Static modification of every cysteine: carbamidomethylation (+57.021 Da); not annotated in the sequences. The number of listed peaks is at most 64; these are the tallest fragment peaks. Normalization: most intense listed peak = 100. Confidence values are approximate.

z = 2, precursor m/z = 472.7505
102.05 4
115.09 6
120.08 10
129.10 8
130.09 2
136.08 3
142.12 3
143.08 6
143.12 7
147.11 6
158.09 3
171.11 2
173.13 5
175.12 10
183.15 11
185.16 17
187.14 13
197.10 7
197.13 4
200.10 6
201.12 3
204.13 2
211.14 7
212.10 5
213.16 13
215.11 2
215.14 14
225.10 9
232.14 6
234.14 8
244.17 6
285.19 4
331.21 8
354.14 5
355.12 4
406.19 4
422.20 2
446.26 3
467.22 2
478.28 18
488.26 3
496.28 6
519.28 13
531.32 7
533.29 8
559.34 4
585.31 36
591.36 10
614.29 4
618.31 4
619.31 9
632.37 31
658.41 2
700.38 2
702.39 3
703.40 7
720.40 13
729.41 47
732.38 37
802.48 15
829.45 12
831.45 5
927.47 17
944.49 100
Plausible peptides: unidentified
Measured neutral mass: 943.486 Da

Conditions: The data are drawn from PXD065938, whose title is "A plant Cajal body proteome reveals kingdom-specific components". Origin (species): Nicotiana benthamiana. The sample: material: leaf nuclear fractions and isolated Cajal bodies; extract: fluorescence-activated sorted nuclei and particles, crosslink reversed; method: label-free, Orbitrap Exploris 480, top20 HCD; pooled peak list. Digested with trypsin. Fragment m/z values are singly charged equivalents where a charge could be assigned, and as recorded otherwise.